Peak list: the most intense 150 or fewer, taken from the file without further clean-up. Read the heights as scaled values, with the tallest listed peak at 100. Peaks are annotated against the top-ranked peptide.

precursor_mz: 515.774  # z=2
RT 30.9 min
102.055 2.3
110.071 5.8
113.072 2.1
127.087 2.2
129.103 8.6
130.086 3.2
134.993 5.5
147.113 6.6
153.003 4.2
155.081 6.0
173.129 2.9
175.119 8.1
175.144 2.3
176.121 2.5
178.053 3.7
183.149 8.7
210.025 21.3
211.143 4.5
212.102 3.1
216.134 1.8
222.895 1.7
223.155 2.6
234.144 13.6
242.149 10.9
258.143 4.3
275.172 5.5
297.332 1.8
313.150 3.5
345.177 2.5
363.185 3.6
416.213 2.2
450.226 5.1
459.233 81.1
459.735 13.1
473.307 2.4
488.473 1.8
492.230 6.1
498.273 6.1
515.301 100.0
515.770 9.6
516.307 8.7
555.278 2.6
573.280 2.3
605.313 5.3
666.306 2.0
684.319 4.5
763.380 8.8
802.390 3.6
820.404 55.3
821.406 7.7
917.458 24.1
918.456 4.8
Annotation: y1 +K = 147.11; y2 +S = 234.14; y3 +E = 363.19; y4 +E = 492.23; y5 +I = 605.31; y7 +GT = 763.38; y8 +G = 820.40; y9 +P = 917.46; y9++ = 459.23; b2 +IP = 211.14; y1-H2O = 129.10; y1-NH3 = 130.09; y2-H2O = 216.13; y3-H2O = 345.18; y8-H2O = 802.39; y9-H2O++ = 450.23; a2 = 183.15; p++ = 515.77; int(PG-CO) = 127.09; int(PG) = 155.08; int(PGG) = 212.10; int(PGGT) = 313.15; int(PGGTIE) = 555.28; imm E = 102.06; y9++ 13C = 459.74; y8 13C = 821.41; y9 13C = 918.46
Plausible peptides: {"IPGGTIEESK": 0.99}
Theoretical neutral mass: 1029.5342 Da; Bonds covered: 8 of 9; Neutral mass: 1029.533 Da

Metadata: Proteolysis was carried out with trypsin. Measured on Q Exactive (HCD).